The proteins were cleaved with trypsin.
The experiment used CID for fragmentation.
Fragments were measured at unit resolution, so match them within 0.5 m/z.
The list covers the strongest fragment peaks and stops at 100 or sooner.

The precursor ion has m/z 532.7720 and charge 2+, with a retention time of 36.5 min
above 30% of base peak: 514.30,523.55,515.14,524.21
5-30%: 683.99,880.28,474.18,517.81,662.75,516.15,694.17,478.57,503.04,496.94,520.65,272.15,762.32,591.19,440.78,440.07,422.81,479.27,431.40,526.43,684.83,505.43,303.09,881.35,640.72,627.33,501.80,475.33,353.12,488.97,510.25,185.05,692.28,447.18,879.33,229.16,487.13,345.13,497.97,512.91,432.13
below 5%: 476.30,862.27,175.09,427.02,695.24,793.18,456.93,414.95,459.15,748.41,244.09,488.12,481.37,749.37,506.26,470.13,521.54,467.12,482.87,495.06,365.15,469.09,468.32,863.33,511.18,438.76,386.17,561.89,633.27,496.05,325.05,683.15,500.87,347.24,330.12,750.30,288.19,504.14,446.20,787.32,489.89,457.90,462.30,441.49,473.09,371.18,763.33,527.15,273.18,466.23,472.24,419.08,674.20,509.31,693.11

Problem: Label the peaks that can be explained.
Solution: 175.09 = y(1), 185.05 = b(2), 244.09 = a(3), 272.15 = b(3), 288.19 = y(2), 440.78 = y(7)++, 474.18 = y(4), 475.33 = y(4) iso1, 523.55 = precursor-H2O++, 591.19 = b(5), 880.28 = y(7), 881.35 = y(7) iso1

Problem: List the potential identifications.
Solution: LASTW[+31.9898]EGIR
ID confidence: 0.90